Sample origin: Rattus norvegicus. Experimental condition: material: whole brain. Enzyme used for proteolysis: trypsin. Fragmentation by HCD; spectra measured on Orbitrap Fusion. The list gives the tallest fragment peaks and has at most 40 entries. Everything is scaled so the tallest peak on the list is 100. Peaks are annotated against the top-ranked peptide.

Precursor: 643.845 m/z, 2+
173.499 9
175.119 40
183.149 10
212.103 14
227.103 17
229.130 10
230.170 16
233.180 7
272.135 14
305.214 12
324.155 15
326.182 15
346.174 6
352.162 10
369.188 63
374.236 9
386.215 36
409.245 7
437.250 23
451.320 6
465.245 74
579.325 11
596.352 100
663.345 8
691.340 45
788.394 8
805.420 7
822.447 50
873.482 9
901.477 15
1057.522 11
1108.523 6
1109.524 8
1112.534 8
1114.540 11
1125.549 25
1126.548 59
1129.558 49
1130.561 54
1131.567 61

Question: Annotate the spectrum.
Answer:
ion	m/z
y_1	175.119
y_3	386.215
y_5	596.352
y_7	822.447
b_1	465.245
b_3	691.340
b_4	788.394
b_5	901.477
y_2-17	272.135
y_3-17	369.188
y_5-17	579.325
y_7-17	805.420
a_1	437.250
a_3	663.345
a_5	873.482
int. PN	212.103
int. PE	227.103
int. PEP	324.155
cleaved tag	305.214

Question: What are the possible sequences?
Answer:
- (tmtpro)-C(cam)PEPIPNR - high

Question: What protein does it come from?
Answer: Choline/ethanolamine kinase (Chkb, O54783), residues 28 to 35.

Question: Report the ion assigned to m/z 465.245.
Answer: It is b_1 at m/z 465.245: the first residue (C), charge 1+.

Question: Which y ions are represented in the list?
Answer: y1, y3, y5 and y7.